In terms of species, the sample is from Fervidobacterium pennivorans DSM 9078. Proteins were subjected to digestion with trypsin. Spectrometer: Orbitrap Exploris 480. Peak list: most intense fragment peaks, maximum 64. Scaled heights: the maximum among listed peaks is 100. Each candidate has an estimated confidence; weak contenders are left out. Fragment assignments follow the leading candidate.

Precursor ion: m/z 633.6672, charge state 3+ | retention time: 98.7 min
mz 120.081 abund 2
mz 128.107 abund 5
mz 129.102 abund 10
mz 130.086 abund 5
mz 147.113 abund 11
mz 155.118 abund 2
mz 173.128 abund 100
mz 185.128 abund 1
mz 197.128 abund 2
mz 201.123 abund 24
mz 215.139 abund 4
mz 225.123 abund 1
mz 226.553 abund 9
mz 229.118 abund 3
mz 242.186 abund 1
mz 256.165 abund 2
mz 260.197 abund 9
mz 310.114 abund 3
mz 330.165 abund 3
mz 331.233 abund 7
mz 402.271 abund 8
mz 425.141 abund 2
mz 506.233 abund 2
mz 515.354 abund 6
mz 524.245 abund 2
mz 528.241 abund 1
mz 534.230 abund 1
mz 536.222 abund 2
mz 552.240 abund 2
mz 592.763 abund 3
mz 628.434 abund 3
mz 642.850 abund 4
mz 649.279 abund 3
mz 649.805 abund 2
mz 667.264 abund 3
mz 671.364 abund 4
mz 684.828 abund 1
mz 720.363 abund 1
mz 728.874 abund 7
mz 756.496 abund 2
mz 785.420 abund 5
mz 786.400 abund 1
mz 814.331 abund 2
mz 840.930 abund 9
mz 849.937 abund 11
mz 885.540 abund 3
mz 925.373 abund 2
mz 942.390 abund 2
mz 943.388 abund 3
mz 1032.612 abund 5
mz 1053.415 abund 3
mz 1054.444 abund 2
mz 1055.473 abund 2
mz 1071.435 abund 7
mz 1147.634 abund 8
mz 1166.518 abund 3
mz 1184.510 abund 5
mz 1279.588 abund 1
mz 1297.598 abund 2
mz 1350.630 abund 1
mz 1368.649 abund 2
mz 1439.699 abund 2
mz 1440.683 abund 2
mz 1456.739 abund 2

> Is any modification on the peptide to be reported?
No, nothing to report.

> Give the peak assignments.
y1 +K 147.113
y2 +L 260.197
y3 +A 331.233
y4 +A 402.271
y5 +L 515.354
y6 +I 628.434
y7 +Q 756.496
y8 +E 885.540
y9 +F 1032.612
y10 +D 1147.634
y11++ +H 642.850
y12++ +G 671.364
y13 +D 1456.739
y13++ 728.874
y14++ +I 785.420
y15++ +E 849.937
b2 +TV 201.123
b3 +E 330.165
y1-H2O 129.102
y1-NH3 130.086
y2-H2O 242.186
y13-NH3++ 720.363
y15-H2O++ 840.930
a2 173.128
internal LA 185.128
internal VE 229.118
internal LAA 256.165
internal DGH 310.114
internal DGHD 425.141
imm. F 120.081

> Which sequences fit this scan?
TVEIDGHDFEQILAALK
P(correct): 99%

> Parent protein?
Transketolase (Ferpe_1960, H9UER5), residues 204 to 220.